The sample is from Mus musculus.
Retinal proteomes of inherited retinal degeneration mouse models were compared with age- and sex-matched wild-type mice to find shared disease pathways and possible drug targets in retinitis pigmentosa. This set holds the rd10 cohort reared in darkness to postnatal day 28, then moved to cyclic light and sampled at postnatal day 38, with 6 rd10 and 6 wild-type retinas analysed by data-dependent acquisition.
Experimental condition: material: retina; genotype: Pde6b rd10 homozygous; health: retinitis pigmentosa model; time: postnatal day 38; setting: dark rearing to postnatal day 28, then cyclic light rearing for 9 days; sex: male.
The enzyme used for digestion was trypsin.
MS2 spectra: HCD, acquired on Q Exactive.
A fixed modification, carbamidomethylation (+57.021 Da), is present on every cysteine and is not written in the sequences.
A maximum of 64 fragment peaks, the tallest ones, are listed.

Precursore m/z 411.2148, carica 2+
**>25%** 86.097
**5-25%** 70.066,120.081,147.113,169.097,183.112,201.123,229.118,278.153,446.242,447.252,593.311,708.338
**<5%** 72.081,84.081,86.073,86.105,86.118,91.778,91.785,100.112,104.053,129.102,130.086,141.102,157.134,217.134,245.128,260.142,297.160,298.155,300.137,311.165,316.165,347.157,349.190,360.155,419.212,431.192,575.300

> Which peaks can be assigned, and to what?
147.113 [y1 +K], 278.153 [y2 +M], 349.190 [y3 +A], 446.242 [y4 +P], 593.311 [y5 +F], 297.160 [y5²⁺], 708.338 [y6 +D], 229.118 [b2 +LD], 129.102 [y1-H2O], 130.086 [y1-NH3], 260.142 [y2-H2O], 201.123 [a2], 141.102 [int. PA-CO], 169.097 [int. PA], 217.134 [int. FP-CO], 245.128 [int. FP], 300.137 [int. PAM], 316.165 [int. FPA], 360.155 [int. DFP], 431.192 [int. DFPA], 70.066 [imm P], 84.081 [imm K-NH3], 86.097 [imm L/I], 104.053 [imm M], 120.081 [imm F]

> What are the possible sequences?
  LDFPAMK (prob. 0.99)

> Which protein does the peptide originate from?
Lactoylglutathione lyase (Glo1, Q9CPU0), residues 61 to 67.

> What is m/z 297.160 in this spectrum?
The peak at m/z 297.160 is y5²⁺: the last 5 residues (FPAMK), charge 2+.

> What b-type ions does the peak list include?
b2.

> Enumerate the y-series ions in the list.
y1, y2, y3, y4, y5 and y6.